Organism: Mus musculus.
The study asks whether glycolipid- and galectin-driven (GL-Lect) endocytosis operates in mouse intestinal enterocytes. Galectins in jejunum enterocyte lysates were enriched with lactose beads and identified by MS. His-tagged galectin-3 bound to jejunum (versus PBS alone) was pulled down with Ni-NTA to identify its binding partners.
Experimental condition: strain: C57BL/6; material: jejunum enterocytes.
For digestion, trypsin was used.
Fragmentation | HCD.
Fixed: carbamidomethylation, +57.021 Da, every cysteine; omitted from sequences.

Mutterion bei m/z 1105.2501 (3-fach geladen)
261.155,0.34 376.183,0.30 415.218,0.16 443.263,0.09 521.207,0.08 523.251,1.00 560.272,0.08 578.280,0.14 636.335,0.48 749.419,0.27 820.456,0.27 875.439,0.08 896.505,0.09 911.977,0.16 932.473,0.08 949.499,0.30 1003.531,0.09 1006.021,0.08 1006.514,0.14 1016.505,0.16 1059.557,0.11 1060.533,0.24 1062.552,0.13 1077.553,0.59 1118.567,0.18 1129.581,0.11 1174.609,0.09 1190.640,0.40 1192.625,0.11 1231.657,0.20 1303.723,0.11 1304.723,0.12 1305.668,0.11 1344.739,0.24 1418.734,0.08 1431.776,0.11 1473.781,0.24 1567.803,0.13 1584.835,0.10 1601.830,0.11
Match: SIVDYKPSLDLLEQQH(+15.99)QLIQEALIFDNK
P(correct): 75%
Observed mass: 3312.728 Da
Annotation:
261.155,0.34 [y2] 376.183,0.30 [y3] 415.218,0.16 [b4] 443.263,0.09 [?] 521.207,0.08 [?] 523.251,1.00 [y4] 560.272,0.08 [b5-H2O] 578.280,0.14 [b5] 636.335,0.48 [y5] 749.419,0.27 [y6] 820.456,0.27 [y7] 875.439,0.08 [?] 896.505,0.09 [?] 911.977,0.16 [y15-H2O(2+)] 932.473,0.08 [y8-NH3] 949.499,0.30 [y8] 1003.531,0.09 [?] 1006.021,0.08 [?] 1006.514,0.14 [?] 1016.505,0.16 [?] 1059.557,0.11 [?] 1060.533,0.24 [y9-NH3] 1062.552,0.13 [b18(2+)] 1077.553,0.59 [y9] 1118.567,0.18 [b10] 1129.581,0.11 [?] 1174.609,0.09 [b20-NH3(2+)] 1190.640,0.40 [y10] 1192.625,0.11 [?] 1231.657,0.20 [b11] 1303.723,0.11 [y11] 1304.723,0.12 [y11 iso1] 1305.668,0.11 [?] 1344.739,0.24 [b12] 1418.734,0.08 [?] 1431.776,0.11 [y12] 1473.781,0.24 [b13] 1567.803,0.13 [y13-NH3] 1584.835,0.10 [y13] 1601.830,0.11 [b14]